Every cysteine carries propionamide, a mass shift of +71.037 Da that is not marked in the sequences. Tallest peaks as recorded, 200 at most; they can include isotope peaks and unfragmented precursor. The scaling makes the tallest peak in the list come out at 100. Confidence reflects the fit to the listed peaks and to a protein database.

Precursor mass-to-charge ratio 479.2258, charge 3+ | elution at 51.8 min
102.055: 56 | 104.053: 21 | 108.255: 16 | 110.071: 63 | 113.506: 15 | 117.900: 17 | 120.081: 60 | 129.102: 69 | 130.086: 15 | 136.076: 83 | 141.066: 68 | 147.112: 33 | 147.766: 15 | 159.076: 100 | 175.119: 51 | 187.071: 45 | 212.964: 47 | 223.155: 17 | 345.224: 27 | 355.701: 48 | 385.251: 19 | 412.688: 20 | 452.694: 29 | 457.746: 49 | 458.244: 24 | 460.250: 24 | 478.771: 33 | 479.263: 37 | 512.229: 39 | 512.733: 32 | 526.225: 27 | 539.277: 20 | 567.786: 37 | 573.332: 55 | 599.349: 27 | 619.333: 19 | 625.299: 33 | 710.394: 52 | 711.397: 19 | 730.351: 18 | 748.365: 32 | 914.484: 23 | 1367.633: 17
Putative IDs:
* GEDGYGFHLN(deam)AVR [0.99]
Chemical formula: C63H90N18O21; Calculated monoisotopic mass: 1434.6528 Da; Matched intensity: 56%; Backbone bonds with an ion: 9 of 12; From protein: Na(+)/H(+) exchange regulatory cofactor NHE-RF3 (PDZK1, Q3T0X8); Neutral mass: 1434.656 Da
Fragment matches: 175.119 y1; 345.224 y3; 460.250 y4; 573.332 y5; 710.394 y6; 355.701 y6++; 914.484 y8; 457.746 y8++; 539.277 y9++; 567.786 y10++; 625.299 y11++; 187.071 b2; 159.076 a2; 102.055 imm(E); 110.071 imm(H); 120.081 imm(F); 136.076 imm(Y); 458.244 y8++ iso1; 711.397 y6 iso1

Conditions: Sample source (organism): Bos taurus. Conditions of this sample: strain: German Holstein; material: kidney cortex and medulla; medium: total mixed ration, 15% crude protein. The peptides come from proteins digested with trypsin. The spectra were recorded on Q Exactive HF.